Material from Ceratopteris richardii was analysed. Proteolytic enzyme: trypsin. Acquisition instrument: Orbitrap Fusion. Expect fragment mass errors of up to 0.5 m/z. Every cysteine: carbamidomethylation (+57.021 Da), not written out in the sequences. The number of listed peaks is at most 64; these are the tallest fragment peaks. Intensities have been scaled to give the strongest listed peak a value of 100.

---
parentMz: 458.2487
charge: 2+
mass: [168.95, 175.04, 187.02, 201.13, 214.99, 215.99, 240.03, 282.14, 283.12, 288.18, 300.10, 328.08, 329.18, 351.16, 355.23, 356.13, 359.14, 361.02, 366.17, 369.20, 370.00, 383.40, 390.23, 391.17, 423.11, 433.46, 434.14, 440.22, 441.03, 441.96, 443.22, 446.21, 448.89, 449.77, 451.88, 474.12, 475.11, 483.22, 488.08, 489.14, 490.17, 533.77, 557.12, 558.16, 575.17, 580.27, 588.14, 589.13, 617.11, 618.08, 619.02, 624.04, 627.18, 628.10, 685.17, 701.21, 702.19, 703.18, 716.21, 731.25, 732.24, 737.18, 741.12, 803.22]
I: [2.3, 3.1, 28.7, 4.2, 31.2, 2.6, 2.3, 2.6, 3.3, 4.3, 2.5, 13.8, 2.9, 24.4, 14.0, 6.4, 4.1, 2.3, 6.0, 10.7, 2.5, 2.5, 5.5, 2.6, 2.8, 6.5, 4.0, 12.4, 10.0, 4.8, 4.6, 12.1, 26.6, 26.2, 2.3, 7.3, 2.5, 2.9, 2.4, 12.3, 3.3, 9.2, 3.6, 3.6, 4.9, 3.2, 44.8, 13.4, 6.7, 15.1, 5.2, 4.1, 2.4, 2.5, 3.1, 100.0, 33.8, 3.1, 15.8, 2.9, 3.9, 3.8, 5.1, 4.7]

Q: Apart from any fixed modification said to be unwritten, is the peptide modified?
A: No.

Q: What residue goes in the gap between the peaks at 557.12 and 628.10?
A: The match is alanine (A): gap 70.98, residue mass 71.04.

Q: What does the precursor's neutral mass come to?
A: Multiplying (m/z − 1.00728) by 2 gives a neutral mass of 914.483 Da.

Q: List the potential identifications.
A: DVINDALR (0.99)

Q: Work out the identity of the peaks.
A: [(175.04, "y1"), (187.02, "a2"), (214.99, "b2"), (288.18, "y2"), (300.10, "a3"), (328.08, "b3"), (351.16, "y6++"), (359.14, "y3"), (448.89, "prec-H2O++"), (474.12, "y4"), (475.11, "y4 isotope"), (557.12, "b5"), (588.14, "y5"), (589.13, "y5 isotope"), (628.10, "b6"), (701.21, "y6"), (702.19, "y6 isotope")]

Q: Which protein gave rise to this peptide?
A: Ribulose bisphosphate carboxylase/oxygenase activase, chloroplastic (KP509_28G001900, A0A8T2RAE8), residues 645 to 652.

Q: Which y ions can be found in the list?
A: y1, y2, y3, y4, y5 and y6.

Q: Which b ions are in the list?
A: b2, b3, b5 and b6.